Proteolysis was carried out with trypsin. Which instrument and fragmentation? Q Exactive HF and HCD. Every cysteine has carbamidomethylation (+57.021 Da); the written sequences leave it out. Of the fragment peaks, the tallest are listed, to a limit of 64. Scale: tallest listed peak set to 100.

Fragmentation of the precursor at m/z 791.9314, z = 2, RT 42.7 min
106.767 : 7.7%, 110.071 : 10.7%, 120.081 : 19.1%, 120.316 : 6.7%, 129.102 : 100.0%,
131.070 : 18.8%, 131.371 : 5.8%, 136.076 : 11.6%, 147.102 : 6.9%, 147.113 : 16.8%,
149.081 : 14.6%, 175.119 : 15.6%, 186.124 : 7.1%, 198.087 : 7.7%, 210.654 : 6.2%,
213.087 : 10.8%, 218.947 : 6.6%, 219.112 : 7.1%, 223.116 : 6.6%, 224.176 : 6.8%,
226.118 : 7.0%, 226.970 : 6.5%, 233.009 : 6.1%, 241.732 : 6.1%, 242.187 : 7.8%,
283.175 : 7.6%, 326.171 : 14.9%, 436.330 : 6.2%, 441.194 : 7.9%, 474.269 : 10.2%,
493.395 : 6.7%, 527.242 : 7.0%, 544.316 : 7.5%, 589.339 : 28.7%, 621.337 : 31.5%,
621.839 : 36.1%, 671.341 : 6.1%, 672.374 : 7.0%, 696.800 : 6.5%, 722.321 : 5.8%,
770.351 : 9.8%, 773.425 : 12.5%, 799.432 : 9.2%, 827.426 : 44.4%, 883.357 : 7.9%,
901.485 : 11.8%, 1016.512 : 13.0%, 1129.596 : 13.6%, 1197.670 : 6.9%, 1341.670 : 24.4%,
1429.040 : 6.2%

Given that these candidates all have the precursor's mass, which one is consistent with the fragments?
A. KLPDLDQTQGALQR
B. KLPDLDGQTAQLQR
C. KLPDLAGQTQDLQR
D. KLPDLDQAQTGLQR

Answer: A

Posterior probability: 0.99
Labelled peaks: 175.12 [y1], 224.18 [b2-H2O], 242.19 [b2], 544.32 [y5], 671.34 [y12^2], 672.37 [y6], 773.43 [y7], 901.49 [y8], 1016.51 [y9], 1129.60 [y10], 1341.67 [y12]